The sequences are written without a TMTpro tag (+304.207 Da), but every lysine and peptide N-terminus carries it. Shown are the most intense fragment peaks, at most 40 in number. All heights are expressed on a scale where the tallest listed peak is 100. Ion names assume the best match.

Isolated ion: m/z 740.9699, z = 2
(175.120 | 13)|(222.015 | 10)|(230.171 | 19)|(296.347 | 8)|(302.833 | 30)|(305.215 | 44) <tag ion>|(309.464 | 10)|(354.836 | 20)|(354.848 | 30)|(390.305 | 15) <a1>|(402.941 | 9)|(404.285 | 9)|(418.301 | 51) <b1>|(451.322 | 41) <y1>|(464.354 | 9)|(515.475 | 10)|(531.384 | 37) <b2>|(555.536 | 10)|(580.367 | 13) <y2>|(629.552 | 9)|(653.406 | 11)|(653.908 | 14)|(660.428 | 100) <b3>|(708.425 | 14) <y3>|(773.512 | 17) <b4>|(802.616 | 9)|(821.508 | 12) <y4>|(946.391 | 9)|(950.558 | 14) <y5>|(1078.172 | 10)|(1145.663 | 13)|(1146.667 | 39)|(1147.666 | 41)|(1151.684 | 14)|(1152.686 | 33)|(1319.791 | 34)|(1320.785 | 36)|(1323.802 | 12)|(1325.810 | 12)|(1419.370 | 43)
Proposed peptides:
* LIEIQEK, 50%
* LLEIQEK, 50%
Observed mass: 1479.925 Da

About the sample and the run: Origin (species): Mus musculus. Recorded for this sample: run type: fraction series; material: white adipose tissue; fraction: basic pH reverse phase fraction 34. enzyme=trypsin. The fragmentation method was HCD, and the measurements were made on Q Exactive HF.